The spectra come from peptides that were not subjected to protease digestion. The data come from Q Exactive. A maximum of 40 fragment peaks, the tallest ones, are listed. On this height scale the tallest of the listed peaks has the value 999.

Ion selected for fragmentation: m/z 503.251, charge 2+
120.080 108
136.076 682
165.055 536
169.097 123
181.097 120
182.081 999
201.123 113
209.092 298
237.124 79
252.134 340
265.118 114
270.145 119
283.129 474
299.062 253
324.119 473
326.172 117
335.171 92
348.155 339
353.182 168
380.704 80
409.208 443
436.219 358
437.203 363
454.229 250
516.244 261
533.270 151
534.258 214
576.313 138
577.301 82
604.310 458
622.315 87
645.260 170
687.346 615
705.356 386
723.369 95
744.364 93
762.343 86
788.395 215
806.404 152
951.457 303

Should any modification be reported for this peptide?
No modifications to list.

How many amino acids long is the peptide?
Residues: 9.

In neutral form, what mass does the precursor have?
With 1.00728 as the proton mass, (m/z − 1.00728) × 2 = 1004.487 Da.

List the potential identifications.
QPDLPATTY, 0.99

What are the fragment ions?
- y1 +Y, 182.081
- y2 +T, 283.129
- b4, 454.229
- b6 +PA, 622.315
- b7 +T, 723.369
- y2-H2O, 265.118
- b2-NH3, 209.092
- b3-NH3, 324.119
- b4-H2O, 436.219
- b4-NH3, 437.203
- b5-H2O, 533.270
- b5-NH3, 534.258
- b6-H2O, 604.310
- b7-H2O, 705.356
- b8-H2O, 806.404
- int PA, 169.097
- int PAT-H2O, 252.134
- int PAT, 270.145
- int PDL, 326.172
- imm Y, 136.076